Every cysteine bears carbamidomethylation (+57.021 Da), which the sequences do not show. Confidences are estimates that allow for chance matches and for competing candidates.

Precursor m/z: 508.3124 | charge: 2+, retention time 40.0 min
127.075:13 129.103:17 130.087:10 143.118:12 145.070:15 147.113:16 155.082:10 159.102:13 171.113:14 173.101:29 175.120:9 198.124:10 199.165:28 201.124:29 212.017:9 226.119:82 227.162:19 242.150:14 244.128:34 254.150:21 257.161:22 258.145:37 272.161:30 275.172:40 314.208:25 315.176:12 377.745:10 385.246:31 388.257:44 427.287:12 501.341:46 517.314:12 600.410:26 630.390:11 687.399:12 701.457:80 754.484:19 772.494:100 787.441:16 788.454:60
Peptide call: GSVATVLIQK
Confidence: 0.99
Chemical formula: C45H82N12O14
Explained intensity: 73%
Protein match: Translation initiation factor IF-2 (infB, Q57AA0)
Residues: 647-656
Neutral mass: 1014.610 Da
Order not fixed by the main ion series: G1-V3
What each peak is: 129.10 (y1-H2O) | 130.09 (y1-NH3) | 143.12 (int VA-CO) | 147.11 (y1) | 171.11 (int VA) | 201.12 (int TV) | 226.12 (b3-H2O) | 242.15 (int IQ) | 244.13 (b3) | 254.15 (int VAT-H2O) | 257.16 (y2-H2O) | 258.15 (y2-NH3) | 272.16 (int VAT) | 275.17 (y2) | 314.21 (int TVL) | 377.75 (y7-H2O 2+) | 385.25 (int ATVL) | 388.26 (y3) | 501.34 (y4) | 600.41 (y5) | 701.46 (y6) | 754.48 (y7-H2O) | 772.49 (y7)

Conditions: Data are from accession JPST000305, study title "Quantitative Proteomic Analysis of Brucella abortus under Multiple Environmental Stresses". Species of origin: Brucella abortus. Sample details: strain: 104-M; material: cells. The digesting enzyme was trypsin. The instrument in this experiment was Q Exactive.